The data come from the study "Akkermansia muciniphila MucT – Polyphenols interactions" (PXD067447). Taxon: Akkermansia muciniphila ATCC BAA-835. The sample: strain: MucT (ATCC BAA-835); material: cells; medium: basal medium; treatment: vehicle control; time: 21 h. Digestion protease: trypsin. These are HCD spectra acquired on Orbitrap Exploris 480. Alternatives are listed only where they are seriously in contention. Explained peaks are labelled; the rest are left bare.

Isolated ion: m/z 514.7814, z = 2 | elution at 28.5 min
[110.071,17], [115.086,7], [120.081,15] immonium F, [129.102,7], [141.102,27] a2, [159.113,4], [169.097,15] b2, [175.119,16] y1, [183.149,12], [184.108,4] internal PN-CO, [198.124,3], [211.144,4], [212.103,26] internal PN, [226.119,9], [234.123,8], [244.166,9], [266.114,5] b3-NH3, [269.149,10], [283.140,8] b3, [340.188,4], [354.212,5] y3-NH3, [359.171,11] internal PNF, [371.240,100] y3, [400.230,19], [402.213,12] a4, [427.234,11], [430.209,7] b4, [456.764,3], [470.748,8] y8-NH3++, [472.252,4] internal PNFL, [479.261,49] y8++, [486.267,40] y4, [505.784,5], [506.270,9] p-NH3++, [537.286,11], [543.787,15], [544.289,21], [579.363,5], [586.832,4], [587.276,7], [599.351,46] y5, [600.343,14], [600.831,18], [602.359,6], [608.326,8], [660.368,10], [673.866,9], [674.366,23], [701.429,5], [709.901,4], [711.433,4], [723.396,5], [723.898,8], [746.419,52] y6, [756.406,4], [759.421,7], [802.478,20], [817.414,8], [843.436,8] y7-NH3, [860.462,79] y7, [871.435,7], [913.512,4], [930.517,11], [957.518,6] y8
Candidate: APNFLDPVR, 0.99
Theoretical neutral mass: 1027.5451 Da
Precursor error: +3.1 ppm
Matched intensity: 60%
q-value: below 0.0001
Protein: Peptidase M28 (Amuc_0134, B2ULT4)
Protein positions: 110-118
Measured neutral mass: 1027.548 Da
Stretches of unproven order: P7-V8